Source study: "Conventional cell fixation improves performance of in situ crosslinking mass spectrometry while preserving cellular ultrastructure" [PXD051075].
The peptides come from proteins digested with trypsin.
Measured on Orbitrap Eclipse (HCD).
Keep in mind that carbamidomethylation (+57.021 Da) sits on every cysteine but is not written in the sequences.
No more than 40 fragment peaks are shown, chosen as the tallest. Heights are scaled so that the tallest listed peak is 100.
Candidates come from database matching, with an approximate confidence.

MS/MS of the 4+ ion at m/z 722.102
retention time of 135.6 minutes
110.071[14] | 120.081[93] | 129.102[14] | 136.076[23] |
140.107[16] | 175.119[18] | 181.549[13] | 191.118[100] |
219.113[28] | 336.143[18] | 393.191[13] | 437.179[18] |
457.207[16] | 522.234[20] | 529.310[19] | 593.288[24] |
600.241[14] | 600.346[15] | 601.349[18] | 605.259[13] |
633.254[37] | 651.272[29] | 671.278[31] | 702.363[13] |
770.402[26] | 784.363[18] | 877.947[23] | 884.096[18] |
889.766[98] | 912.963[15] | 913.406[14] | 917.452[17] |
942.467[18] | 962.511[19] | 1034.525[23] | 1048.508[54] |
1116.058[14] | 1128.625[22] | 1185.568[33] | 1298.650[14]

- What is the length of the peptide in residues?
  The peptide is 25 residues long.

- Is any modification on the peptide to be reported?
  The answer is no.

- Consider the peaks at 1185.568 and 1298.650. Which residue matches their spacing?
  The spacing of 113.082 matches leucine or isoleucine (L/I), whose residue mass is 113.084.

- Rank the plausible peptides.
  AFPSDHYAIESQLQLHGLNIEESMR
Confidence: very strong, 99%

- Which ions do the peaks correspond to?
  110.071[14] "imm H" | 120.081[93] "imm F" | 129.102[14] "none" | 136.076[23] "imm Y" |
140.107[16] "none" | 175.119[18] "y1" | 181.549[13] "none" | 191.118[100] "a2" |
219.113[28] "b2" | 336.143[18] "none" | 393.191[13] "y3" | 437.179[18] "internal-PSDH" |
457.207[16] "none" | 522.234[20] "y4" | 529.310[19] "none" | 593.288[24] "y10++" |
600.241[14] "internal-PSDHY" | 600.346[15] "none" | 601.349[18] "none" | 605.259[13] "none" |
633.254[37] "none" | 651.272[29] "y5" | 671.278[31] "internal-PSDHYA" | 702.363[13] "none" |
770.402[26] "y13++" | 784.363[18] "none" | 877.947[23] "y15++" | 884.096[18] "none" |
889.766[98] "y23+++" | 912.963[15] "none" | 913.406[14] "none" | 917.452[17] "none" |
942.467[18] "y16++" | 962.511[19] "none" | 1034.525[23] "y18++" | 1048.508[54] "y9" |
1116.058[14] "y19++" | 1128.625[22] "none" | 1185.568[33] "y10" | 1298.650[14] "y11"